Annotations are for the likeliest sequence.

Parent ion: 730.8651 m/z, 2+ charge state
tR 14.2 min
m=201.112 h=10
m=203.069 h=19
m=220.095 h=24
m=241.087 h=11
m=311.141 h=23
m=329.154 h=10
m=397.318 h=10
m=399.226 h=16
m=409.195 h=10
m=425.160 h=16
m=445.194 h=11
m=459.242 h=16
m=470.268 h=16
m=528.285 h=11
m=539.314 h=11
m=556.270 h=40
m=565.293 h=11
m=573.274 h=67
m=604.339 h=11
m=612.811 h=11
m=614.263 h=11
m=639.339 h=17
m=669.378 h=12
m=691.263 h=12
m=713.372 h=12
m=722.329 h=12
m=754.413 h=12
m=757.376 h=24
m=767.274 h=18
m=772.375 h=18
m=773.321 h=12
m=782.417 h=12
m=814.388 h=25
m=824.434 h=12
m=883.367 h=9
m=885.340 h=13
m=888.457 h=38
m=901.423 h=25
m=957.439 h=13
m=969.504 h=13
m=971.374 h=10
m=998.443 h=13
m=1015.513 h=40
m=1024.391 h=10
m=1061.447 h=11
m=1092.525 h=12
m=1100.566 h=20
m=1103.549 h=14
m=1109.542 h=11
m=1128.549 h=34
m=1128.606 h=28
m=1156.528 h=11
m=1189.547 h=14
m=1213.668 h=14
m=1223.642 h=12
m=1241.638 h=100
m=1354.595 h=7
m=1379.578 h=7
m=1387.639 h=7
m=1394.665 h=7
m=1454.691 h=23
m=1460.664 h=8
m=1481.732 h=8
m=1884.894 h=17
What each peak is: {"203.069": "y2-NH3", "220.095": "y2", "445.194": "int NNLC", "470.268": "b4", "556.270": "b5-NH3", "573.274": "b5", "612.811": "b12-NH3++", "722.329": "precursor-NH3++", "757.376": "b7", "814.388": "b8", "888.457": "y9", "901.423": "b9", "998.443": "b10-NH3", "1100.566": "a11", "1128.549": "b11", "1223.642": "b12-H2O", "1241.638": "b12"}
Ranked matches:
1) KNNLCPSGSNIISN (prob. 99%)
Molecular formula: C59H101N19O22S
Mass error: +4.6 ppm
Intensity explained: 44%
Backbone bonds with an ion: 7 of 13
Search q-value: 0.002
Observed mass: 1459.716 Da
Order taken from the database: K1-L4, P6-S7, N10-I11, S13-N14

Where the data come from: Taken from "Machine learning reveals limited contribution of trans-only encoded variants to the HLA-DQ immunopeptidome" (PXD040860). Organism: Homo sapiens. These peptides were analyzed without prior protease digestion. Acquisition instrument: TripleTOF 5600.